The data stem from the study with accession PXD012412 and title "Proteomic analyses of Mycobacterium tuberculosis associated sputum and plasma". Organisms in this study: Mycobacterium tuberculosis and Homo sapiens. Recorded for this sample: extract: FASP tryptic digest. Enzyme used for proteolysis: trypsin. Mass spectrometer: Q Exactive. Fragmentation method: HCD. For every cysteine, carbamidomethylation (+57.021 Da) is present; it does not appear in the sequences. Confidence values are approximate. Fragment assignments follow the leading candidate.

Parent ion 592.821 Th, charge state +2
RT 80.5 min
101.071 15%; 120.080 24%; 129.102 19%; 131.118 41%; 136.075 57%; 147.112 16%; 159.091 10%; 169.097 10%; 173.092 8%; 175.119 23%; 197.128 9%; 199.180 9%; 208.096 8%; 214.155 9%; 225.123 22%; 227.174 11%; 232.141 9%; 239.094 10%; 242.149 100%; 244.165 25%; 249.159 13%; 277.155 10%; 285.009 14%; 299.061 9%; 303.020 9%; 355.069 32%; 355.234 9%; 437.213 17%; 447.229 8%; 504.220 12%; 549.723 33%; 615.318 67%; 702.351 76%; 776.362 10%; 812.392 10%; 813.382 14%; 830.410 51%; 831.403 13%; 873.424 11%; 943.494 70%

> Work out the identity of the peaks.
101.071: immonium Q, 169.097: internal PA, 175.119: y1, 214.155: a2, 225.123: b2-NH3, 242.149: b2, 355.234: b3, 447.229: y4, 615.318: y6, 702.351: y7, 812.392: y8-H2O, 813.382: y8-NH3, 830.410: y8, 943.494: y9

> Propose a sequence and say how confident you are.
LQIQSPAGQSR (99%)

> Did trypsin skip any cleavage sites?
No.

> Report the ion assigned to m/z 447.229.
The ion at m/z 447.229 is y4, corresponding to the last 4 residues (GQSR), charge 1+.

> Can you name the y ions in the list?
y1, y4, y6, y7, y8 and y9.

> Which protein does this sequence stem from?
Cathepsin G (CTSG, P08311, Homo sapiens), residues 38 to 48.